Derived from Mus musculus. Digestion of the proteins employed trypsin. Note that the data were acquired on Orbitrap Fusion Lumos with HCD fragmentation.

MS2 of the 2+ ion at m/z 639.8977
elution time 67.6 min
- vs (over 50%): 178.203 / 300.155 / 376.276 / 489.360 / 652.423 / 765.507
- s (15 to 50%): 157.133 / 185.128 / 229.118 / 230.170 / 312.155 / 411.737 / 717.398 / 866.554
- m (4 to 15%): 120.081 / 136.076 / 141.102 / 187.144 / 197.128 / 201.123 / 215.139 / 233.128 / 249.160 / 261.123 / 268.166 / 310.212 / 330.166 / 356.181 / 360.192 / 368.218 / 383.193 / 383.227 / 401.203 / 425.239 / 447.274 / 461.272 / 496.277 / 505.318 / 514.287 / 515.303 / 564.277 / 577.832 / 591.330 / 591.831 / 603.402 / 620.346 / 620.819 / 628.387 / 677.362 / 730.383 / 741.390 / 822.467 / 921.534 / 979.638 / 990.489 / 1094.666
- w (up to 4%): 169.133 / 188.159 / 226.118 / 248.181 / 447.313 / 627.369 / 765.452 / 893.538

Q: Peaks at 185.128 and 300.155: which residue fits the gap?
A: A difference of 115.027 is observed; it matches aspartate (D), residue mass 115.027.

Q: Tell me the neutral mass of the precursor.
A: From (m/z − 1.00728) × 2 we get 1277.781 Da.

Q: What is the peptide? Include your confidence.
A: ALDLTLYLK(tmt)
Confidence in the match: 0.99

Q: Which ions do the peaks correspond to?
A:
y1 376.276
y3 652.423
y2 489.360
y4 765.507
b3 300.155
intact tag 230.170
y5 866.554
a2 157.133
b2 185.128
internal DLT-H2O 312.155
internal LD 229.118
internal LD-CO 201.123
internal LT-CO 187.144
internal DLT 330.166
Imm-Y 136.076
internal LT 215.139
b5-H2O 496.277
internal LT-H2O 197.128
y7 1094.666
b5 514.287
y6 979.638
b6 627.369

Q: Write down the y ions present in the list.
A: y1, y2, y3, y4, y5, y6 and y7.